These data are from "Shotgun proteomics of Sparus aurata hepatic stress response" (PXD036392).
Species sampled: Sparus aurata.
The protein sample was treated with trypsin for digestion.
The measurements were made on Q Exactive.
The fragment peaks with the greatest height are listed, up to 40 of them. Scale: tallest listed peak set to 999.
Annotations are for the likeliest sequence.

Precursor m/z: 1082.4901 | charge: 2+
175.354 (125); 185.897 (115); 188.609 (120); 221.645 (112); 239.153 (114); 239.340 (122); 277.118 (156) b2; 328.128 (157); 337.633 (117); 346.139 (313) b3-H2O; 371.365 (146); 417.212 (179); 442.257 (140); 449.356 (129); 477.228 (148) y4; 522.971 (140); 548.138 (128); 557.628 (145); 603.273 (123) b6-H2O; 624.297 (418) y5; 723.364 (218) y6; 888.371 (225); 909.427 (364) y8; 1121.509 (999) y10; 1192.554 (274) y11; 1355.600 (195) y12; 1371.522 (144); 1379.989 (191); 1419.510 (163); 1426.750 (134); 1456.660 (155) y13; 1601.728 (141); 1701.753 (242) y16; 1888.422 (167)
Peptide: EFSVTGSTYAPDGEVFQDSK
Estimated confidence: confident
Chemical formula: C95H138N22O36
Theoretical neutral mass: 2162.9644 Da
Mass error: +0.6 ppm
From protein: Calcium-transporting ATPase (ATP2A2, A0A671UQP5)
Residues: 381-400
Taxon: Sparus aurata
Residues whose order the peaks leave open: E1-F2, S3-V4, T5-S7, P11-D12, G13-E14, Q17-K20